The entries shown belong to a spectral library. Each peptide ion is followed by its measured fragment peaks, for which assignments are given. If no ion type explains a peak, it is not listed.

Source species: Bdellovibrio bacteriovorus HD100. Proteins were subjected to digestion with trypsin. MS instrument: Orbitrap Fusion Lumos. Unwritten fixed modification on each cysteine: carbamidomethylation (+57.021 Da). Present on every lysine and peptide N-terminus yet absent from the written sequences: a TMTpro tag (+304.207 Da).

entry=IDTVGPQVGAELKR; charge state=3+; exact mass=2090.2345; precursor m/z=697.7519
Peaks
  283.14[108] <GPQ internal>
  305.21[204] <tag ion>
  360.76[139] <y3++>
  390.30[252] <a1+>
  418.30[551] <b1+>
  533.33[712] <b2+>
  590.39[72] <y2-NH3+>
  634.37[544] <b3+>
  651.40[306] <y9++>
  679.91[468] <y10++>
  692.08[169] <p-NH3+++>
  705.45[144] <a4+>
  720.51[166] <y3+>
  729.44[195] <y11++>
  733.44[836] <b4+>
  779.96[566] <y12++>
  780.47[629] <y12++ 13C>
  790.46[636] <b5+>
  837.48[378] <y13++>
  837.98[546] <y13++ 13C>
  849.55[87] <y4+>
  977.61[663] <y6+>
  1015.57[139] <b7+>
  1076.67[216] <y7+>
  1114.64[89] <b8+>
  1301.78[429] <y9+>
  1341.78[97] <y10-NH3+>
  1358.81[999] <y10+>
  1457.87[152] <y11+>
  1558.92[139] <y12+>
  1559.93[169] <y12+ 13C>
  1673.94[146] <y13+>
  1674.95[229] <y13+ 13C>
$$$$
Conf.: 99%

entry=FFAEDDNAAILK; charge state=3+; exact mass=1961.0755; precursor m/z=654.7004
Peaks
  120.08[115] <imm. F>
  199.18[247] <IL-CO internal>
  227.18[116] <IL internal>
  230.08[55] <DN internal>
  231.06[57] <DD internal>
  245.08[40] <ED internal>
  305.21[100] <tag ion>
  342.09[46] <EDD-H2O internal>
  345.10[93] <DDN internal>
  360.10[48] <EDD internal>
  431.14[37] <AEDD internal>
  451.32[721] <y1+>
  452.29[249] <b1+>
  564.41[999] <y2+>
  599.35[528] <b2+>
  670.39[641] <b3+>
  677.49[351] <y3+>
  748.53[180] <y4+>
  799.43[417] <b4+>
  914.46[172] <b5+>
  1011.48[42] <b6-H2O+>
  1029.49[400] <b6+>
  1143.52[121] <b7+>
  1214.56[77] <b8+>
  1285.61[77] <b9+>
$$$$
Conf.: 99%

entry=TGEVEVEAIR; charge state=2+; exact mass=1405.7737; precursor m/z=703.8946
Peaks
  305.21[295] <tag ion>
  342.21[149] <y3-NH3+>
  359.24[705] <y3+>
  378.27[98] <a1+>
  406.26[526] <b1+>
  488.28[109] <y4+>
  587.35[454] <y5+>
  592.32[369] <b3+>
  691.40[346] <b4+>
  694.89[237] <p-H2O++>
  716.39[143] <y6+>
  815.46[399] <y7+>
  820.44[999] <b5+>
  919.51[378] <b6+>
  1001.52[415] <y9+>
  1048.55[415] <b7+>
  1119.59[424] <b8+>
$$$$
Conf.: 99%

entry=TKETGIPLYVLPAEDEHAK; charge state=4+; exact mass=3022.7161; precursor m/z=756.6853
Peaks
  136.08[137] <imm. Y>
  211.14[119] <IP internal>
  267.11[29] <EH internal>
  298.14[45] <PAE internal>
  305.21[44] <tag ion>
  330.21[173] <y3++>
  374.21[220] <PLY internal>
  385.73[35] <y4-H2O++>
  394.73[50] <y4++>
  413.17[94] <PAED internal>
  451.32[300] <y1+>
  452.25[53] <y5++>
  473.28[124] <PLYV internal>
  484.31[55] <b3++>
  516.77[41] <y6++>
  522.36[423] <y2+>
  534.83[40] <b4++>
  542.21[45] <PAEDE internal>
  563.34[364] <b5++>
  586.36[46] <PLYVL internal>
  600.81[339] <y8++>
  619.88[999] <b6++>
  659.42[164] <y3+>
  668.41[84] <b7++>
  724.95[535] <b8++>
  725.45[606] <b8++ 13C>
  806.48[332] <b9++>
  806.98[442] <b9++ 13C>
  856.02[181] <b10++>
  856.52[322] <b10++ 13C>
  903.48[64] <y5+>
  912.56[45] <b11++>
  913.06[90] <b11++ 13C>
  1032.52[48] <y6+>
  1103.56[37] <y7+>
  1104.57[39] <y7+ 13C>
  1125.68[39] <b5+>
  1200.62[361] <y8+>
  1238.75[112] <b6+>
  1313.70[56] <y9+>
$$$$
Conf.: 99%

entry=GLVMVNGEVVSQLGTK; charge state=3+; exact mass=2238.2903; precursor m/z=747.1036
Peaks
  214.12[59] <VN internal>
  216.10[83] <SQ internal>
  271.14[34] <VNG internal>
  286.14[27] <GEV internal>
  297.15[28] <VSQ-H2O internal>
  301.11[163] <NGE internal>
  305.21[47] <tag ion>
  315.17[29] <VSQ internal>
  329.18[26] <SQL internal>
  345.16[31] <MVN internal>
  362.24[29] <b1+>
  400.18[88] <VNGE internal>
  447.32[24] <a2+>
  451.32[298] <y1+>
  475.32[114] <b2+>
  534.36[26] <y2-H2O+>
  552.37[237] <y2+>
  574.39[520] <b3+>
  591.38[130] <y3-H2O+>
  609.39[999] <y3+>
  677.44[20] <a4+>
  704.46[46] <y4-H2O+>
  705.43[859] <b4+>
  722.47[347] <y4+>
  804.50[564] <b5+>
  832.52[17] <y5-H2O+>
  833.51[55] <y5-NH3+>
  850.53[50] <y5+>
  918.54[189] <b6+>
  937.56[180] <y6+>
  975.56[90] <b7+>
  1018.62[31] <y7-H2O+>
  1036.63[71] <y7+>
  1076.60[46] <a8+>
  1087.58[64] <b8-NH3+>
  1104.60[420] <b8+>
  1186.65[21] <b9-NH3+>
  1203.67[148] <b9+>
  1302.74[53] <b10+>
  1371.75[18] <b11-H2O+>
  1372.76[20] <b11-H2O+ 13C>
$$$$
Conf.: 99%